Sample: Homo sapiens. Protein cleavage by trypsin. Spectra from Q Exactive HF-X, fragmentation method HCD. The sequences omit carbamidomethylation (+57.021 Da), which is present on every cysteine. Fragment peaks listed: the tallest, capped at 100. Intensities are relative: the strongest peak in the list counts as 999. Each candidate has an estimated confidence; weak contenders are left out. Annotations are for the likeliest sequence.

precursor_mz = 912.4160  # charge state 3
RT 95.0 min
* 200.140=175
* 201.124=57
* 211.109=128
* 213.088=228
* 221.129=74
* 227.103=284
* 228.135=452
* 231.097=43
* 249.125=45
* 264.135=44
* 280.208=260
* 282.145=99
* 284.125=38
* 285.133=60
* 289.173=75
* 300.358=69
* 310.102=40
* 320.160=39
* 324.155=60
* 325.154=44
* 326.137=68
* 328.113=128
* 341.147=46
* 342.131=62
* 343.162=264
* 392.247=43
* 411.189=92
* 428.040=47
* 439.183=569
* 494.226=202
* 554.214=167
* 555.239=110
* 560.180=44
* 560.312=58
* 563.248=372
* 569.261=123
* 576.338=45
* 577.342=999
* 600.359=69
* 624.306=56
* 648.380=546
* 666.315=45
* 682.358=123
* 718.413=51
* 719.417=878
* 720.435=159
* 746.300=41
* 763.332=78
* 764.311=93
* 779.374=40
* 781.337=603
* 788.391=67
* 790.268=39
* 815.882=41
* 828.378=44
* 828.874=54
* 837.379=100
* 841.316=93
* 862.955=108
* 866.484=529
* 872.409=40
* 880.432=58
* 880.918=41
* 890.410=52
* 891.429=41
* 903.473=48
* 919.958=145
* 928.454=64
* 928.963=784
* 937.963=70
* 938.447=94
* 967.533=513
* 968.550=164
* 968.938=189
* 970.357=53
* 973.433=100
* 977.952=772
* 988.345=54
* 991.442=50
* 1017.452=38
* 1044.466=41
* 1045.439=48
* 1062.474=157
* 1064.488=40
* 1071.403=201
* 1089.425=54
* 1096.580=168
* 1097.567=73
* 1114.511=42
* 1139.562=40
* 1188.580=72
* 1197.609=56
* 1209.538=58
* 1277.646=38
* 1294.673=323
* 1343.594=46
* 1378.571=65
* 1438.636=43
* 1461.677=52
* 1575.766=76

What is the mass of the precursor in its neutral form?
It is 2734.226 Da, since (m/z − 1.00728) × 3 gives that value.

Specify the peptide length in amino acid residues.
25 amino acid residues.

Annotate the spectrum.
{"280.208": "y2 +VR[Label:13C(6)]", "577.342": "y5 +PAE", "289.173": "y5²⁺", "648.380": "y6 +A", "719.417": "y7 +A", "866.484": "y8 +F", "967.533": "y9 +T", "1096.580": "y10 +E", "1294.673": "y12 +PT", "1461.677": "y13 +S[Phospho]", "837.379": "y15²⁺ +PD", "977.952": "y18²⁺ +PPS", "228.135": "b2 +NL", "343.162": "b3 +D", "555.239": "b5 +PD", "781.337": "b7 +PE", "1062.474": "b10 +PPS", "560.312": "y5-NH3", "1277.646": "y12-NH3", "682.358": "y13-H3PO4²⁺", "1575.766": "y15-H3PO4", "788.391": "y15-H3PO4²⁺", "828.378": "y15-H2O²⁺", "828.874": "y15-NH3²⁺", "880.432": "y17-H3PO4²⁺", "928.963": "y18-H3PO4²⁺", "968.938": "y18-H2O²⁺", "211.109": "b2-NH3", "325.154": "b3-H2O", "326.137": "b3-NH3", "763.332": "b7-H2O", "764.311": "b7-NH3", "1044.466": "b10-H2O", "1045.439": "b10-NH3", "200.140": "a2", "213.088": "int(DP)", "221.129": "int(TF-CO)", "227.103": "int(PE)", "231.097": "int(TE)", "249.125": "int(TF)", "264.135": "int(PPS-H2O)", "282.145": "int(PPS)", "320.160": "int(TFA)", "324.155": "int(PEP)", "328.113": "int(DPD)", "342.131": "int(DPE)", "411.189": "int(EPPS)", "439.183": "int(PDPE)", "494.226": "int(PPSPD)"}

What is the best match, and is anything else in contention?
* NLDPDPEPPSPDS[Phospho]PTETFAAPAEVR[Label:13C(6)] 99%

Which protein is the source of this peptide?
Spindlin interactor and repressor of chromatin-binding protein (SPINDOC, Q9BUA3), residues 239 to 263.

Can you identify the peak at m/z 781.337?
For m/z 781.337, the assignment is b7: the first 7 residues (NLDPDPE), charge 1+.